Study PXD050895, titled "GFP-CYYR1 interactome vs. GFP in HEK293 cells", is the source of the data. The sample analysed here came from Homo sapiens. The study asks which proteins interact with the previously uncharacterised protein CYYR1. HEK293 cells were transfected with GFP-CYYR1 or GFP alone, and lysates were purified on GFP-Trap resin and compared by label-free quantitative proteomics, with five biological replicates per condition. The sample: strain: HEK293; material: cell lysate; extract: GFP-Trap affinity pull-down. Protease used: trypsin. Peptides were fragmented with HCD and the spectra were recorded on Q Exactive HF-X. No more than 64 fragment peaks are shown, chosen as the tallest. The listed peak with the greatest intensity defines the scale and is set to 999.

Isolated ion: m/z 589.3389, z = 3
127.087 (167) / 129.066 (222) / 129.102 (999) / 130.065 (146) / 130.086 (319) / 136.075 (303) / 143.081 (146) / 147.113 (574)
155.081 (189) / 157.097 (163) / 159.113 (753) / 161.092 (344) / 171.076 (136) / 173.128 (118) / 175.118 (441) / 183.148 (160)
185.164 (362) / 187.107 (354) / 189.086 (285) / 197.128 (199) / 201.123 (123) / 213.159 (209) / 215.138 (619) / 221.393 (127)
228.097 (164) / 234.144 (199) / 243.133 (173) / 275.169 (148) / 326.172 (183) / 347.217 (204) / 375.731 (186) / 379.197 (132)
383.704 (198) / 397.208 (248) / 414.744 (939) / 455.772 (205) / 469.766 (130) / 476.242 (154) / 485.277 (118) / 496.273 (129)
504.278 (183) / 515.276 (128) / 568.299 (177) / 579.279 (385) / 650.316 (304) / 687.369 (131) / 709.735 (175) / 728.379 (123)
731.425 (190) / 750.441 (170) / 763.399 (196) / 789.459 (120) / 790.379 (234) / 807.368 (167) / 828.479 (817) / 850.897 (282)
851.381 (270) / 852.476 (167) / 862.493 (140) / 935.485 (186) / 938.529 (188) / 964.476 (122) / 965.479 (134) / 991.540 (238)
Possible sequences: {"TSGPEKKPIPGIDVLSK": "high, 90%"}
Mods: none
Monoisotopic mass: 1764.9985 Da
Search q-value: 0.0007
Source protein: Tyrosine-protein phosphatase non-receptor type 13 (PTPN13, Q12923)
Observed mass: 1764.995 Da
Fragment annotation: y1-H2O (129.102), y1-NH3 (130.086), y1 (147.113), a2 (161.092), b2-H2O (171.076), b2 (189.086), y4-NH3²⁺ (215.138), b3-H2O (228.097), y2 (234.144), y8²⁺ (414.744), b9²⁺ (469.766), y7 (731.425), y15²⁺ (789.459), y8 (828.479), b9 (938.529)